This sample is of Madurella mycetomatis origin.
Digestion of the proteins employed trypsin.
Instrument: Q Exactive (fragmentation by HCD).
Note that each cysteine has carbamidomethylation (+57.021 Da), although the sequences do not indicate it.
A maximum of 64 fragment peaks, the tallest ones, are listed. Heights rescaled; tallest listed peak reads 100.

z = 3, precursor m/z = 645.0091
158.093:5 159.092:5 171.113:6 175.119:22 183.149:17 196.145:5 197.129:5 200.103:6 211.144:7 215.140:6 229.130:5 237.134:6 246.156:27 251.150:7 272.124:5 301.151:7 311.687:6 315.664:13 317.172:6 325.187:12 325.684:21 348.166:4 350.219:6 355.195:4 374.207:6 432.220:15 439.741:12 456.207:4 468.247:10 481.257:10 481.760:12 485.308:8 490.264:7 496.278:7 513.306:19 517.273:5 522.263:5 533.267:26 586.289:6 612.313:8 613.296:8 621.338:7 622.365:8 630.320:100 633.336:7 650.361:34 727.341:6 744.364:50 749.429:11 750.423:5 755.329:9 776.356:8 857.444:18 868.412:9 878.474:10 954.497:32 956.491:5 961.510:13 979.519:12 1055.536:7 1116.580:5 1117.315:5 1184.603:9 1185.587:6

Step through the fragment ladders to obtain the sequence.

Neutral mass 1932.005 Da (precursor m/z 645.0091, 3+).

y ladder (C-terminus first), start = water + proton (19.018):
y1 175.119: +156.101 = R
y2 246.156: +71.037 = A
y? 432.220: +186.064 = possibly W, or A + D, or E + G
y? 533.267: +101.047 = T
y? 630.320: +97.053 = P
y? 744.364: +114.044 = N
y? 857.444: +113.080 = L/I
y? 954.497: +97.053 = P
The gap from the last y ion to the whole peptide (MH+) is 978.52, which corresponds to a gap (residues unknown)

b ions in order from the N-terminus, measured from a proton (1.007):
b? 301.151: +300.144 = a gap (residues unknown)
b? 513.306: +212.155 = possibly L/I + V
b? 650.361: +137.055 = H
b? 749.429: +99.068 = V
b? 878.474: +129.045 = E
b? 979.519: +101.045 = T

These steps get as far as <300.144><212.155>HVETPLNPT<186.064>AR, leaving the gaps open. L is written for L/I.

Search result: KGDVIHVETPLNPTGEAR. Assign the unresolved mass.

Gap 300.144 -> KGD (300.143)
Gap 212.155 -> VI (212.152)
Gap 186.064 -> GE (186.064)
The peptide's calculated mass is 1932.006 Da.

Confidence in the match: high, 99%
Ions assigned:
- y6, 630.320
- y7, 744.364
- b6, 650.361
- y9, 954.497
- y2, 246.156
- y5, 533.267
- y1, 175.119
- b6(2+), 325.684
- b5, 513.306
- y8, 857.444
- internal PL-CO, 183.149
- y4, 432.220
- y6(2+), 315.664
- b9-H2O, 961.510
- b8(2+), 439.741
- b9, 979.519
- internal PLN, 325.187
- b7, 749.429
- b8, 878.474
- b9-H2O(2+), 481.257
- a5, 485.308
- y6-NH3, 613.296
- y6-H2O, 612.313
- a6, 622.365
- b5-NH3, 496.278
- b9(2+), 490.264
- b6-NH3, 633.336
- internal PL, 211.144
- internal IH, 251.150
- b3, 301.151
- y7-NH3, 727.341
- internal HV, 237.134
- internal VIH, 350.219
- b6-NH3(2+), 317.172
- y1-NH3, 158.093
- internal GDV, 272.124
- y2-NH3, 229.130
- internal PTGEA, 456.207